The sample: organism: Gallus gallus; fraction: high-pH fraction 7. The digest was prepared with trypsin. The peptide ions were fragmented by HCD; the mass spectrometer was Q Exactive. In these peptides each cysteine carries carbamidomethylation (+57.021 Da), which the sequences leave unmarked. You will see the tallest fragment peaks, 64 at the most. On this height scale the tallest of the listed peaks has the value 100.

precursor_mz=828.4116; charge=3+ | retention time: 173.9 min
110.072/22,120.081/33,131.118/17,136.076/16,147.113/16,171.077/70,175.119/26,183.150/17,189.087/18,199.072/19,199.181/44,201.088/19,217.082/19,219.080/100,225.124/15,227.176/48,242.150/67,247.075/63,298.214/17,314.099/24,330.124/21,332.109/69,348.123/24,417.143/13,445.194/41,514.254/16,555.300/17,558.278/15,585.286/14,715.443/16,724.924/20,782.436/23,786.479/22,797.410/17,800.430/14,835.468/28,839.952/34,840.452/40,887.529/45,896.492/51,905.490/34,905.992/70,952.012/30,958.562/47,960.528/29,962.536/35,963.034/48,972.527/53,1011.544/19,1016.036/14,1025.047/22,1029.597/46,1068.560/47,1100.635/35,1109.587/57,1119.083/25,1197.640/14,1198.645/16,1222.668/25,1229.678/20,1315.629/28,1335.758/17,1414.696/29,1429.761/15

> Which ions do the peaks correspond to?
175.119 (y1 +R) | 835.468 (y7) | 972.527 (y8 +H) | 1109.587 (y9 +H) | 555.300 (y9(2+)) | 1222.668 (y10 +L) | 1335.758 (y11 +L) | 724.924 (y12(2+) +I) | 782.436 (y13(2+) +D) | 839.952 (y14(2+) +D) | 896.492 (y15(2+) +L) | 960.528 (y16(2+) +Q) | 1025.047 (y17(2+) +E) | 1068.560 (y18(2+) +S) | 1119.083 (y19(2+) +T) | 247.075 (b2 +DM) | 348.123 (b3 +T) | 952.012 (y16-NH3(2+)) | 1016.036 (y17-H2O(2+)) | 417.143 (b4-H2O) | 219.080 (a2) | 110.072 (H immonium) | 120.081 (F immonium) | 840.452 (y14(2+) isotope)

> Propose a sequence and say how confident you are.
DMTSEQLDDILLHHTEIVFAR 99%
Likely co-fragmented peptide: LLAEEAAATAAAIEALK/2 at m/z 828.46, with 147.113 (y1) | 227.176 (b2) | 298.214 (b3) | 958.562 (y10) | 1029.597 (y11) | 1100.635 (y12) | 1229.678 (y13) | 1429.761 (y15)